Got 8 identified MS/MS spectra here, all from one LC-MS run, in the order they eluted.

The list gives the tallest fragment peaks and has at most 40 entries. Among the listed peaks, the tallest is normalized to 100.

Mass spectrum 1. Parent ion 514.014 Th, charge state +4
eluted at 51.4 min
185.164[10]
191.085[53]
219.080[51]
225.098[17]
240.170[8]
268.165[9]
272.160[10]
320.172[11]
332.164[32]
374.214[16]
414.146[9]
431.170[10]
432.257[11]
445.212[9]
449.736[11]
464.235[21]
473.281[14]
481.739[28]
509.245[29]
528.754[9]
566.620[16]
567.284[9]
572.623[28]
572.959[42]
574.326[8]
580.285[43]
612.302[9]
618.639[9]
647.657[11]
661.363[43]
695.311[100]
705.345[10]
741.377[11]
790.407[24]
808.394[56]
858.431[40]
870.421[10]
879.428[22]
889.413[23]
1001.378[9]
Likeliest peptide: ISHPHRPAETHESTVQAR
Chance of being right: 90%
Theoretical neutral mass: 2052.0249 Da
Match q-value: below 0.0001
Neutral mass: 2052.027 Da
Order not fixed by the main ion series: I1-H3, P4-H5, R6-T10, Q16-R18
Explained peaks:
y6+ 661.363
y15+++ iso1 572.959
y15++ 858.431
y15+++ 572.623
y7+ 790.407
y8++ 464.235
y3+ 374.214
y4+ 473.281
y13++ 741.377
b3-H2O+ 320.172
y5+ 574.326

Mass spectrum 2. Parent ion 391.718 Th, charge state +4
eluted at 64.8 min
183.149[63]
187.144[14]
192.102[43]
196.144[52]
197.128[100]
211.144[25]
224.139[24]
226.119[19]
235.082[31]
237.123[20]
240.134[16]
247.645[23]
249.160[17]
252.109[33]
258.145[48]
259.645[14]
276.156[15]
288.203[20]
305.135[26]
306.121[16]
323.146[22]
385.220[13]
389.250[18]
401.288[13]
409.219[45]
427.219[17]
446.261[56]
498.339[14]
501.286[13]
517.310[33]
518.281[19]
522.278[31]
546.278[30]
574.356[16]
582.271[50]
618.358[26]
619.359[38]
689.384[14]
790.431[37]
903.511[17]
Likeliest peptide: QLANHPLTDKGLEK
Chance of being right: 90%
Theoretical neutral mass: 1562.8417 Da
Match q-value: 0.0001
Neutral mass: 1562.843 Da
Order not fixed by the main ion series: Q1-P6, G11-L12, E13-K14
Explained peaks:
y4+ 446.261
y2-H2O+ 258.145
b4-H2O+ 409.219
y7+ 790.431
b5-H2O+ 546.278
b2-H2O+ 224.139
ANH internal 323.146
y8+ 903.511
PLTD internal 427.219
y5+ 574.356
y2+ 276.156
y6+ 689.384

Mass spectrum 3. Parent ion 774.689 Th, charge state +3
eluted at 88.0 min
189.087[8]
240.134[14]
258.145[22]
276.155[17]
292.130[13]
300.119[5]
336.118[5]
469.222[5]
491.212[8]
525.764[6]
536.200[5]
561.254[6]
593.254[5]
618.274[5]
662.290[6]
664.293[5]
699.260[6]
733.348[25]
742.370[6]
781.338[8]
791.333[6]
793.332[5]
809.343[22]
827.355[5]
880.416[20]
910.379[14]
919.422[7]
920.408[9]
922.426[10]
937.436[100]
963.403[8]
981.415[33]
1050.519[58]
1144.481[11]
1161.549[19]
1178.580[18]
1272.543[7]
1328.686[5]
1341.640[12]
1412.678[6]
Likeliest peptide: STEKDGYEAYQLGFGERDEK
Chance of being right: 99%
Theoretical neutral mass: 2321.0448 Da
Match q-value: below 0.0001
Neutral mass: 2321.045 Da
Order not fixed by the main ion series: S1-T2, E3-D5, G15-D18, E19-K20
Explained peaks:
y8+ 937.436
y9+ 1050.519
b9+ 981.415
y6+ 733.348
y2-H2O+ 258.145
y7+ 880.416
y10-NH3+ 1161.549
y10+ 1178.580
y2+ 276.155
b8+ 910.379
YQ internal 292.130
y11+ 1341.640
b10+ 1144.481
y8-NH3+ 920.408
b2+ 189.087
b9-H2O+ 963.403
b9++ 491.212
b7+ 781.338
b11+ 1272.543
y8-H2O+ 919.422
b5+ 561.254
y12+ 1412.678
y9++ 525.764
y8++ 469.222
DGY internal 336.118
b6+ 618.274
b3-H2O+ 300.119

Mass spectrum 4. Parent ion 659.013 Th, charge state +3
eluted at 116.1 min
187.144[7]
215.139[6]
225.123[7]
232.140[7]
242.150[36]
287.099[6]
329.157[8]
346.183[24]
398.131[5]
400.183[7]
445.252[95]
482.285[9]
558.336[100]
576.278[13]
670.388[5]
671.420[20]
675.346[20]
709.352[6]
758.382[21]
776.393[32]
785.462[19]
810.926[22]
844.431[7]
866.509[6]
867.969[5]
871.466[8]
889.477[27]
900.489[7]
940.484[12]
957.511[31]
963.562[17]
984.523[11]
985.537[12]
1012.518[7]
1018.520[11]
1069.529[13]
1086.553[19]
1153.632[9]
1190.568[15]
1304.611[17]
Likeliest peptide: KFNGEVTIEGDNLIVNGR
Chance of being right: 99%
Theoretical neutral mass: 1974.0171 Da
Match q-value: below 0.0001
Neutral mass: 1974.017 Da
Order not fixed by the main ion series: K1-E5, G17-R18
Explained peaks:
y5+ 558.336
y4+ 445.252
b7+ 776.393
y9+ 957.511
b8+ 889.477
y3+ 346.183
b7-H2O+ 758.382
y6+ 671.420
b6+ 675.346
y10+ 1086.553
y7+ 785.462
b12+ 1304.611
b11+ 1190.568
y10-NH3+ 1069.529
b5+ 576.278
y9-NH3+ 940.484
b9+ 1018.520
b8-H2O+ 871.466
y3-NH3+ 329.157
y2+ 232.140
NGEV internal 400.183
y8+ 900.489
TI-CO internal 187.144
TI internal 215.139
b13++ 709.352
GDN internal 287.099

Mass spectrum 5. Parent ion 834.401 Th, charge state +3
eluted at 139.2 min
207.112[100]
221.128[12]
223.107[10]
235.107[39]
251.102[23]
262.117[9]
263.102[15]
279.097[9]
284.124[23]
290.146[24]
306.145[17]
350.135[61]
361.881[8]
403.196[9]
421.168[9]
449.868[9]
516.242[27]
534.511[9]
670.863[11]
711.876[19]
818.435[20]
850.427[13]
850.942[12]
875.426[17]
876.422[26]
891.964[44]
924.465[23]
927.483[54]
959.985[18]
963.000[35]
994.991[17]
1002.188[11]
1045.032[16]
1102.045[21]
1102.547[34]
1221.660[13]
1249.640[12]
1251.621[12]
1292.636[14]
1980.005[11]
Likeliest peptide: SFDYAAFNVLM[+15.9949]QNQAIRPEDR
Chance of being right: 90%
Theoretical neutral mass: 2500.1805 Da
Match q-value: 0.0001
Neutral mass: 2500.181 Da
Order not fixed by the main ion series: S1-F2, A5-F7, N8-R17, P18-E19, D20-R21
Explained peaks:
a2+ 207.112
b3+ 350.135
b2+ 235.107
y17-CH4SO++ 963.000
y4+ 516.242
y2+ 290.146
y14-CH4SO++ 818.435
y17++ 994.991
YAA internal 306.145
y14++ 850.427

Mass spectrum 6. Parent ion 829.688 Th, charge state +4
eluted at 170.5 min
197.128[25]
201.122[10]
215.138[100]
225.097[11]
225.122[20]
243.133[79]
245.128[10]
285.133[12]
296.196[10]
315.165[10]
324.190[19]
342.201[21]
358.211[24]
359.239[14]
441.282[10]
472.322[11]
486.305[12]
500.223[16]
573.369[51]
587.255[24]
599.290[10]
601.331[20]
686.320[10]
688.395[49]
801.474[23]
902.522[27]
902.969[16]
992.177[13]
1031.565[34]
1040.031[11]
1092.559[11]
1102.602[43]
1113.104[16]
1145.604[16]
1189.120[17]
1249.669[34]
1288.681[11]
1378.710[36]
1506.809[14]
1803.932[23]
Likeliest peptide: ELVVSGAFHSPLM[+15.9949]KPAEKEFAETLDTIAIR
Chance of being right: 99%
Theoretical neutral mass: 3314.7221 Da
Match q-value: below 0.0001
Neutral mass: 3314.723 Da
Order not fixed by the main ion series: E1-L2, V4-L12, M13-K14, P15-E17, A28-R30
Explained peaks:
a2+ 215.138
b2+ 243.133
y5+ 573.369
y6+ 688.395
y10+ 1102.602
y12+ 1378.710
y11+ 1249.669
y9+ 1031.565
y8+ 902.522
y16+ 1803.932
y7+ 801.474
b3+ 342.201
b2-H2O+ 225.122
b3-H2O+ 324.190
y13+ 1506.809
y3+ 359.239
y27+++ 992.177
FH internal 285.133
y18++ 1040.031
y4+ 472.322
HS internal 225.097
VSGA internal 315.165

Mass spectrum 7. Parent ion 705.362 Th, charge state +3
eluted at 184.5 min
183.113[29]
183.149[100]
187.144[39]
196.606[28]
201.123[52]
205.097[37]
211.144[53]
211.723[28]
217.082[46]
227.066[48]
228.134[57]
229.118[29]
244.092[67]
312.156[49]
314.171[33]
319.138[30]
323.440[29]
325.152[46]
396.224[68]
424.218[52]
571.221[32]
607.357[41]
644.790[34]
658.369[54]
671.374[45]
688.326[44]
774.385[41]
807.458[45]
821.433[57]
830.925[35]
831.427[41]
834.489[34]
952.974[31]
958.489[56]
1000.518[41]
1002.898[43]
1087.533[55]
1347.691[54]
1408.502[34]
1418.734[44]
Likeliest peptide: DQPLLEAFLEHYAIAMPR
Chance of being right: 99%
Theoretical neutral mass: 2113.0666 Da
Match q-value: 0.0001
Neutral mass: 2113.064 Da
Order not fixed by the main ion series: D1-Q2, P3-L4, F8-L9, A13-R18
Explained peaks:
b2+ 244.092
y7+ 821.433
y8+ 958.489
y9+ 1087.533
y11+ 1347.691
y6+ 658.369
b2-NH3+ 227.066
PLLEAF internal 671.374
y12+ 1418.734
y14++ iso1 831.427
y13++ 774.385
y14++ 830.925
LEA internal 314.171
y4-NH3++ 229.118

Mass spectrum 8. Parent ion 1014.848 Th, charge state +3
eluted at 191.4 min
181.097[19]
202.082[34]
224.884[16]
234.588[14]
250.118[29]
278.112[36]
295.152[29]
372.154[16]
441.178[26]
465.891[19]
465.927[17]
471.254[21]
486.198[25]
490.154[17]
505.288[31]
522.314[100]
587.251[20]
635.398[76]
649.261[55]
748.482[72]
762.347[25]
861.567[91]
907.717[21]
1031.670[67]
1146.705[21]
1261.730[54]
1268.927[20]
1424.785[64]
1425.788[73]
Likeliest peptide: EPYNYIM[+15.9949]TYLSNIYDDGLLILPIHR
Chance of being right: 90%
Theoretical neutral mass: 3041.5208 Da
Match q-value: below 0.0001
Neutral mass: 3041.522 Da
Order not fixed by the main ion series: E1-I13, G17-L18, P22-R25
Explained peaks:
y4+ 522.314
y7+ 861.567
y5+ 635.398
y12+ iso1 1425.788
y6+ 748.482
y9+ 1031.670
y12+ 1424.785
b5-H2O+ 649.261
y11+ 1261.730
YN internal 278.112
SN internal 202.082
y4-NH3+ 505.288
y2-NH3+ 295.152
YN-CO internal 250.118
YNY internal 441.178
b4-H2O+ 486.198
b6-H2O+ 762.347
y10+ 1146.705
b3-H2O+ 372.154

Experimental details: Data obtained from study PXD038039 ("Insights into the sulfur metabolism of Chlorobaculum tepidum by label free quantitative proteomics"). Biological source: Chlorobaculum tepidum TLS. Sample conditions: material: whole cell lysate; time: 20 hours post incubation. Proteins were proteolysed with trypsin. Ion dissociation was performed by HCD.